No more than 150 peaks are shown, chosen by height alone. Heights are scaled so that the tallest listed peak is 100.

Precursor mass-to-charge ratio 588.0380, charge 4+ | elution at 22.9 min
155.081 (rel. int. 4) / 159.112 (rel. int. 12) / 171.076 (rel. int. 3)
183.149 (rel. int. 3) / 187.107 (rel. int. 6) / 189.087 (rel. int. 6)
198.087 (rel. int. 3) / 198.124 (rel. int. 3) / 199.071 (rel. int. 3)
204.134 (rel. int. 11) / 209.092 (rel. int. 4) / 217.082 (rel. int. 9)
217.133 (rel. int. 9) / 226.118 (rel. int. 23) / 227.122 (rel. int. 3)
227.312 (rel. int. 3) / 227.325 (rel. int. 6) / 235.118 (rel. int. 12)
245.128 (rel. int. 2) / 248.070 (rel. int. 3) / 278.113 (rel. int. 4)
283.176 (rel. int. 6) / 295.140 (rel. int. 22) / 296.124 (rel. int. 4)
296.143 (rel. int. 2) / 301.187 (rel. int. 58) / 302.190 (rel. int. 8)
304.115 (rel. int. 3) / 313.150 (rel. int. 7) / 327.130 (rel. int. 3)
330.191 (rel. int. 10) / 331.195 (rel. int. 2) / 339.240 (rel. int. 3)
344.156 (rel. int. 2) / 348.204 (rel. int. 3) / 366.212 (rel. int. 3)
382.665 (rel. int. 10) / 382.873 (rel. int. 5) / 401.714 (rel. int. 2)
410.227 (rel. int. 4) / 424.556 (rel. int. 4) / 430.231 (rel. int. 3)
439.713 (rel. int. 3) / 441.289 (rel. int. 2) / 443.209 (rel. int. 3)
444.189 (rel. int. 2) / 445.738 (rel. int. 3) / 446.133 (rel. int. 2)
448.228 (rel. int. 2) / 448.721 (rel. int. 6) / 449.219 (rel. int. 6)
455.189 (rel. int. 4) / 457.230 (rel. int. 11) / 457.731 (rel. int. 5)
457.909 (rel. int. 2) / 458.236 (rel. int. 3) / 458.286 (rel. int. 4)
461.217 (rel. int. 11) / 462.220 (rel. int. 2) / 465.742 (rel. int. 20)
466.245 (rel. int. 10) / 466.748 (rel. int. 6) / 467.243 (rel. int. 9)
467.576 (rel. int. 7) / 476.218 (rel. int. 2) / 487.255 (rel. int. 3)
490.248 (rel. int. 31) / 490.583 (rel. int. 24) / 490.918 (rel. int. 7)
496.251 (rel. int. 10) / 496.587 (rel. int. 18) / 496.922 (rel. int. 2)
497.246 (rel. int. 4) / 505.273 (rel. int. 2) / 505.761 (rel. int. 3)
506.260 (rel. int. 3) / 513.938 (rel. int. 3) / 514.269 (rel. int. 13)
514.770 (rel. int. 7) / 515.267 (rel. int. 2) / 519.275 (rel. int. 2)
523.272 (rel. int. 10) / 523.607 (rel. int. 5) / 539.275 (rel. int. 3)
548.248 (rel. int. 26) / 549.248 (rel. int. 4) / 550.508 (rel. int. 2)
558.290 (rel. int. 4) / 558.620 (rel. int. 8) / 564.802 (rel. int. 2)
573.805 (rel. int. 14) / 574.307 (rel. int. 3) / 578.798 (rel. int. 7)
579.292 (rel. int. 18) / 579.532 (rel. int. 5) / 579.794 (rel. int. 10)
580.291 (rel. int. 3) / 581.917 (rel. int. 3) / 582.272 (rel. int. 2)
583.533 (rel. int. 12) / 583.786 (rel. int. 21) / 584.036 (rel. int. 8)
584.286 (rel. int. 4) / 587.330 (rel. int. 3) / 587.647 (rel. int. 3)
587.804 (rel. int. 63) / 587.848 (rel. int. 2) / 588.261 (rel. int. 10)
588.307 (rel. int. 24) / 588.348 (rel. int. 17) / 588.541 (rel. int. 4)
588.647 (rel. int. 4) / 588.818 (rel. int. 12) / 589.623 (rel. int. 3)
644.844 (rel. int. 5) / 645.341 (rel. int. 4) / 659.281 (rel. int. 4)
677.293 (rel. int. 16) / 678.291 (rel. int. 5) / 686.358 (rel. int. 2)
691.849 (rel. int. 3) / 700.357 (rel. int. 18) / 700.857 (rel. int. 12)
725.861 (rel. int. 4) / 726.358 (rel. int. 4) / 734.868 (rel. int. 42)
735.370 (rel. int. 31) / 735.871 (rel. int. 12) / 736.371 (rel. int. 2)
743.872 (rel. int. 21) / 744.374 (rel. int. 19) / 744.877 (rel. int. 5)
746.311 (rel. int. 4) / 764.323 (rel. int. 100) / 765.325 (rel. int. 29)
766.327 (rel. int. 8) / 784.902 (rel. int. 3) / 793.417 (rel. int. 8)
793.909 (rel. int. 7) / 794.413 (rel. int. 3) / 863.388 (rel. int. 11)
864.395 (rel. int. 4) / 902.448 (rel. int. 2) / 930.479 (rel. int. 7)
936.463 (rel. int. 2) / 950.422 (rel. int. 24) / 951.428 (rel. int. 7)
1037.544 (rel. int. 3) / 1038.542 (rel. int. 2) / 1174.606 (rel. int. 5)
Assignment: HPLKPDNQPFPQSVSESC(cam)PGK - 0.99
PTMs: carbamidomethylation on C18; Formula: C102H157N29O33S; Theoretical neutral mass: 2348.1219 Da; Mass error: +0.4 ppm; Backbone bonds with an ion: 15 of 20; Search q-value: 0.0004; Order not fixed by the main ion series: H1-P2, K4-N7, G20-K21
Annotation:
m/z 204.13: y2
m/z 301.19: y3
m/z 461.22: y4
m/z 548.25: y5
m/z 677.29: y6
m/z 764.32: y7
m/z 382.67: y7^2
m/z 863.39: y8
m/z 950.42: y9
m/z 235.12: b2
m/z 348.20: b3
m/z 401.71: b7^2
m/z 930.48: b8
m/z 465.74: b8^2
m/z 514.27: b9^2
m/z 1174.61: b10
m/z 424.56: b11^3
m/z 700.36: b12^2
m/z 743.87: b13^2
m/z 496.25: b13^3
m/z 793.42: b14^2
m/z 558.29: b15^3
m/z 187.11: y2-NH3
m/z 283.18: y3-H2O
m/z 443.21: y4-H2O
m/z 444.19: y4-NH3
m/z 659.28: y6-H2O
m/z 746.31: y7-H2O
m/z 330.19: b3-H2O
m/z 458.29: b4-H2O
m/z 457.23: b8-NH3^2
m/z 505.76: b9-NH3^2
m/z 578.80: b10-H2O^2
m/z 579.29: b10-NH3^2
m/z 691.85: b12-NH3^2
m/z 734.87: b13-H2O^2
m/z 784.90: b14-NH3^2
m/z 583.53: precursor-H2O^4
m/z 583.79: precursor-NH3^4
m/z 155.08: PG internal
m/z 189.09: SE-CO internal
m/z 198.12: QP-CO internal
m/z 199.07: SE-H2O internal
m/z 217.08: SE internal
m/z 217.13: PF-CO internal
m/z 226.12: QP internal
m/z 245.13: PF internal
m/z 248.07: SC(cam) internal
m/z 295.14: PQS-H2O internal
m/z 304.12: SES internal
m/z 313.15: PQS internal
m/z 327.13: PDN internal
m/z 339.24: PLK internal
m/z 455.19: PDNQ internal
m/z 227.12: QP internal 13C
m/z 296.14: PQS-H2O internal 13C
m/z 302.19: y3 13C
m/z 331.20: b3-H2O 13C
m/z 457.73: b8-NH3^2 13C
m/z 458.24: b8-NH3^2 13C2
m/z 462.22: y4 13C
m/z 466.25: b8^2 13C
m/z 466.75: b8^2 13C2
m/z 506.26: b9-NH3^2 13C
m/z 514.77: b9^2 13C
m/z 549.25: y5 13C
m/z 558.62: b15^3 13C
m/z 579.79: b10-NH3^2 13C
m/z 580.29: b10-NH3^2 13C2
m/z 584.04: precursor-NH3^4 13C
m/z 584.29: precursor-NH3^4 13C2
m/z 678.29: y6 13C
m/z 700.86: b12^2 13C
m/z 735.37: b13-H2O^2 13C
m/z 735.87: b13-H2O^2 13C2
m/z 736.37: b13-H2O^2 13C3
m/z 744.37: b13^2 13C
m/z 744.88: b13^2 13C2
m/z 765.33: y7 13C
m/z 766.33: y7 13C2
m/z 864.40: y8 13C
m/z 951.43: y9 13C

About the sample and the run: Cleaved with trypsin. Tandem mass spectra were obtained by HCD.